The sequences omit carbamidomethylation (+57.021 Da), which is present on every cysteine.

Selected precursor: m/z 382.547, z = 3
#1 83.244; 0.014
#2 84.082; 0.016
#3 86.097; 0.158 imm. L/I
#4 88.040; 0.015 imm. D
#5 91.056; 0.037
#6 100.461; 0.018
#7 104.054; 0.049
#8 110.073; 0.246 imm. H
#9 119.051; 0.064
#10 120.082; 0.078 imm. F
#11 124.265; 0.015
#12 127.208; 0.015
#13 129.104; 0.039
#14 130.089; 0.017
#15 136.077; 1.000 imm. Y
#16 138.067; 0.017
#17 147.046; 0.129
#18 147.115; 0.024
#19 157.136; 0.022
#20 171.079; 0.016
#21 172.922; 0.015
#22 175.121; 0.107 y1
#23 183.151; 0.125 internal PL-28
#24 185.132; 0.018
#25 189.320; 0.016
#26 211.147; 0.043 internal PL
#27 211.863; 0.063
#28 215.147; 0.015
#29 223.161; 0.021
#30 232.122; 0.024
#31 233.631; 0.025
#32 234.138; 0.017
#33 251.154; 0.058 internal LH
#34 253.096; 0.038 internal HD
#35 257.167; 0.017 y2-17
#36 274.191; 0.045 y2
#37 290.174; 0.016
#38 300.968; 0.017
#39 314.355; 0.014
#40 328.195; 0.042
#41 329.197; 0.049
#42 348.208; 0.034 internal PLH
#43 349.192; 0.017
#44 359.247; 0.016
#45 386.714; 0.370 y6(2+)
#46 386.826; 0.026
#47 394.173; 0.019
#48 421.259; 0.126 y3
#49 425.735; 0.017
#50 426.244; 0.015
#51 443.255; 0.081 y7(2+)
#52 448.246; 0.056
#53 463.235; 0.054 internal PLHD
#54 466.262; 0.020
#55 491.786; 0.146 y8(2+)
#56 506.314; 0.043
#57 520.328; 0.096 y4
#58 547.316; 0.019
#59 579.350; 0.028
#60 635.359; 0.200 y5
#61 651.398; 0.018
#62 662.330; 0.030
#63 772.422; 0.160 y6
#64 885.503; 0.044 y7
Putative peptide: YPLHDVFVR
Confidence: near certain
Other candidates: none
Modified residues: none; Chemical formula: C55H80N14O13; Calculated monoisotopic mass: 1144.6029 Da; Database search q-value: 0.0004; Protein's organism: Homo sapiens; Observed mass: 1144.619 Da; Specificity: one end was not made by the enzyme; Stretches of unproven order: none

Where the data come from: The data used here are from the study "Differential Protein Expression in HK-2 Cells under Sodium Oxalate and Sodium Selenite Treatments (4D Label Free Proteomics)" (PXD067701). The sample derives from Homo sapiens. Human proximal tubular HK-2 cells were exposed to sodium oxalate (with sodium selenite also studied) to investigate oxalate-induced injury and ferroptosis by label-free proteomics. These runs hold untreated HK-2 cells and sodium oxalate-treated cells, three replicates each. The sample: strain: HK-2; material: cells; treatment: sodium oxalate. The protease here was trypsin. Fragmentation was carried out by HCD, with Q Exactive as the instrument.